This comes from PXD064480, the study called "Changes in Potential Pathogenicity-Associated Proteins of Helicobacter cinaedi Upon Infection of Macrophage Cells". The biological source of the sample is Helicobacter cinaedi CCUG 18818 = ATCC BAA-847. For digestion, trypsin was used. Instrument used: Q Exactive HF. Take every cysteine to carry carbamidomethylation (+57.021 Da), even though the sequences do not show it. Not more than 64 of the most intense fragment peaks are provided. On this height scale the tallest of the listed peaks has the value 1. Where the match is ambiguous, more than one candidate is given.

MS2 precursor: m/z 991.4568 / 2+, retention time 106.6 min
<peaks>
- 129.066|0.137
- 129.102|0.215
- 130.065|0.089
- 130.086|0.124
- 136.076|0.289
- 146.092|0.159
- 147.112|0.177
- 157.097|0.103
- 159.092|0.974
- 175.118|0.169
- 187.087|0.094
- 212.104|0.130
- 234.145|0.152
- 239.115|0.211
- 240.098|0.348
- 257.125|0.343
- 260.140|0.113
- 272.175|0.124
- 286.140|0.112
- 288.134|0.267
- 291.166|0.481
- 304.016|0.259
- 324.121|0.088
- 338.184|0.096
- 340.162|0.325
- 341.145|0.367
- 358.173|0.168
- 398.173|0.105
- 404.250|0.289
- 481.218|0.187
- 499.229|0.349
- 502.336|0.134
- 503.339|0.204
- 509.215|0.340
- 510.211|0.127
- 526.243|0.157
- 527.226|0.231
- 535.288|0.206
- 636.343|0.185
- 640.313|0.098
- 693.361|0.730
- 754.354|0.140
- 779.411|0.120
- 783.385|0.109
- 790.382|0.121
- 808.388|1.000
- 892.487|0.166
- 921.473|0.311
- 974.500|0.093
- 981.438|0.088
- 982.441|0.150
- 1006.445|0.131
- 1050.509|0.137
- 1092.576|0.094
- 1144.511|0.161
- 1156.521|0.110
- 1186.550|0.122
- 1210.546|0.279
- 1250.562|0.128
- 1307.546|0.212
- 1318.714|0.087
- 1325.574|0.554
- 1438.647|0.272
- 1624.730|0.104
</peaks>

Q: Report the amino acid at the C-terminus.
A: Lysine, written K.

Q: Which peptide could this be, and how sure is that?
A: QQTWIDCELN[+0.9840]GTMLGSK, near certain

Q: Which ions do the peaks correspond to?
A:
808.388  y8+
159.092  Imm-W
693.361  y7+
1325.574  y12+
291.166  y3+
341.145  b3-NH3+
240.098  b2-NH3+
257.125  b2+
340.162  b3-H2O+
921.473  y9+
404.250  y4+
1210.546  y11+
1438.647  y13+
288.134  internal TW
527.226  b4-NH3+
129.102  y1-H2O+
1307.546  y12-H2O+
239.115  b2-H2O+
535.288  y5+
636.343  y6+
147.112  y1+
358.173  b3+
526.243  b4-H2O+
234.145  y2+
982.441  precursor-H2O++
754.354  b6-H2O+
1050.509  y10+
130.086  y1-NH3+
790.382  y8-H2O+
260.140  internal TW-CO
286.140  internal LN[+0.9840]G
1156.521  b9-H2O+
1624.730  y14+
640.313  b5-NH3+

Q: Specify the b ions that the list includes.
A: b2 and b3.

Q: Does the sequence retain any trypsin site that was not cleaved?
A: No site was missed.

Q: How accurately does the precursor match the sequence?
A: Theoretical m/z 991.4533; mass error +3.5 ppm.